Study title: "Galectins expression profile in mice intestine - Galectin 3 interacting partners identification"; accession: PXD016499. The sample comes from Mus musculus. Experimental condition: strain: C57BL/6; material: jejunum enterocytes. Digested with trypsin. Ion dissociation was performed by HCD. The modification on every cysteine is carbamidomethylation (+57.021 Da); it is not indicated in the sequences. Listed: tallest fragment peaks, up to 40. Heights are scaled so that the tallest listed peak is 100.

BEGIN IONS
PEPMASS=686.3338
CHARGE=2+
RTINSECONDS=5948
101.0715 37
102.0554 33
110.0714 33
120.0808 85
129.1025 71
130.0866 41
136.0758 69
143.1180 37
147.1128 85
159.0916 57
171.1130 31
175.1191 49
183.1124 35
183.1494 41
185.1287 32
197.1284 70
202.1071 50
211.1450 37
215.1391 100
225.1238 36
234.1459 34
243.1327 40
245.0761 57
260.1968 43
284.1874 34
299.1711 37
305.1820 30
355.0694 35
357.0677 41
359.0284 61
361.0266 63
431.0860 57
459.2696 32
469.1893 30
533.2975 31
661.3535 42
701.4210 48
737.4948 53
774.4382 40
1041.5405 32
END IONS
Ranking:
- [Gln->pyro-Glu]-QLEDELQDLASK (0.99)
PTMs: cyclisation to pyroglutamate on the N-terminus; Monoisotopic mass: 1370.6565 Da; Error: -2.5 ppm; Matched intensity: 31%; Backbone bonds with an ion: 8 of 11; Protein: Serine/threonine-protein kinase MRCK beta (Cdc42bpb, Q7TT50); Residues: 796-807
Assignments: {"101.0715": "imm. Q", "102.0554": "imm. E", "129.1025": "y_1-H2O", "130.0866": "y_1-NH3", "147.1128": "y_1", "197.1284": "a_2", "225.1238": "b_2", "234.1459": "y_2", "305.1820": "y_3", "469.1893": "b_4", "533.2975": "y_5", "661.3535": "y_6", "774.4382": "y_7"}